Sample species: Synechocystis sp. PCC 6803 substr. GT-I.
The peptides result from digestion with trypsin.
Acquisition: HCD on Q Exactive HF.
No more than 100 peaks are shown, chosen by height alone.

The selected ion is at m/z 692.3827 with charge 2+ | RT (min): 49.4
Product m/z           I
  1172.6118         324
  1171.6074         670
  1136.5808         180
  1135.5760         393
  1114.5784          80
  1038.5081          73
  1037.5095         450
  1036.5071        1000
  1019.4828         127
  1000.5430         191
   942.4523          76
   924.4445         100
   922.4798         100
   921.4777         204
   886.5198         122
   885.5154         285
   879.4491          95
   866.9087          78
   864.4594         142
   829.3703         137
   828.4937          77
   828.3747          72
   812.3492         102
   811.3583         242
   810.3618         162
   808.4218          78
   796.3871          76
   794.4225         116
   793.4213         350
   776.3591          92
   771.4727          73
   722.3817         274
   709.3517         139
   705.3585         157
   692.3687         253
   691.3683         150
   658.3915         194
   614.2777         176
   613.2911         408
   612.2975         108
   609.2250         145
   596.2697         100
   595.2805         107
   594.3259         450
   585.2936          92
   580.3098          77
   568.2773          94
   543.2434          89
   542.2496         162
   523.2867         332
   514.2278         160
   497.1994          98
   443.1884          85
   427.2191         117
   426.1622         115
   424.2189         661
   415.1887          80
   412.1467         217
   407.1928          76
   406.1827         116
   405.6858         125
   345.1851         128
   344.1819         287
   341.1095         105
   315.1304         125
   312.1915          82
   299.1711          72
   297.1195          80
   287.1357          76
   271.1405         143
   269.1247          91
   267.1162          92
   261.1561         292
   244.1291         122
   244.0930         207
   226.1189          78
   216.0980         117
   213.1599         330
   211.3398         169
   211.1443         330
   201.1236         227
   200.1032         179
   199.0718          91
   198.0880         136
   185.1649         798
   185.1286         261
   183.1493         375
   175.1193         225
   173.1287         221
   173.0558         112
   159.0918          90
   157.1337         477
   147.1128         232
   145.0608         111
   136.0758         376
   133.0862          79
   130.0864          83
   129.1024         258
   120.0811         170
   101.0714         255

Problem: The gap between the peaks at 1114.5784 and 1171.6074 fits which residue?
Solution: Spacing 57.0290 -> glycine (G), residue mass 57.0215.

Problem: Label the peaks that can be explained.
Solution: [(175.12, "y(1)"), (658.39, "y(5)"), (771.47, "y(6)"), (828.49, "y(7)"), (885.52, "y(8)"), (1000.54, "y(9)"), (1114.58, "y(10)"), (1171.61, "y(11)"), (213.16, "b(2)"), (613.29, "b(7)"), (595.28, "b(7)-18"), (596.27, "b(7)-17"), (709.35, "b(8)-17"), (185.16, "a(2)"), (271.14, "internal VGN"), (101.07, "Imm-Q"), (886.52, "y(8) isotope"), (1172.61, "y(11) isotope")]

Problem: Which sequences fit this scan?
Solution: {"LVGNDGGIEQLLR": "almost certain"}